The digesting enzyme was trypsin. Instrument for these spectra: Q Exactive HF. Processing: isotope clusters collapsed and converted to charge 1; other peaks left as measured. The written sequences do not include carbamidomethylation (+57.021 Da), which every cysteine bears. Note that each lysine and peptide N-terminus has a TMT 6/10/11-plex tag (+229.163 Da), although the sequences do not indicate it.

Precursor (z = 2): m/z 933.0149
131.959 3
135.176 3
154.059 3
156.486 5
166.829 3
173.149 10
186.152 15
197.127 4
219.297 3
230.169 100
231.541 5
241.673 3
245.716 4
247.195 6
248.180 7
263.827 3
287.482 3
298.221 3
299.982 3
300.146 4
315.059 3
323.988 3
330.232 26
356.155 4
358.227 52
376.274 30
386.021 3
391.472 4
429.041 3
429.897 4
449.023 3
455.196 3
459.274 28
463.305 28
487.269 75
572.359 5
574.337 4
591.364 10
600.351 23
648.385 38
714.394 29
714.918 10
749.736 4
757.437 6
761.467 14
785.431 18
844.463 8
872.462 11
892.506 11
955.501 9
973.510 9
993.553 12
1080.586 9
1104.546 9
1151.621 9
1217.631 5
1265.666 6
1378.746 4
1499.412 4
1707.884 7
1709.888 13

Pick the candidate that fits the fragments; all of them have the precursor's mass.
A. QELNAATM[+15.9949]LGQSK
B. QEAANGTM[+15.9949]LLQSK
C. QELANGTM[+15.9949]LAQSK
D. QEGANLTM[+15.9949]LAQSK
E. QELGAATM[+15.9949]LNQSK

It is A, QELNAATM[+15.9949]LGQSK.

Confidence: 0.99
Identified fragments:
- 230.17: whole tag
- 330.23: a1
- 358.23: b1
- 376.27: y1
- 459.27: a2
- 463.31: y2
- 487.27: b2
- 572.36: a3
- 574.34: y3-NH3
- 591.36: y3
- 600.35: b3
- 648.39: y4
- 714.39: b4
- 757.44: a5
- 761.47: y5
- 785.43: b5
- 1080.59: y8
- 1104.55: b8
- 1151.62: y9
- 1217.63: b9
- 1265.67: y10
- 1378.75: y11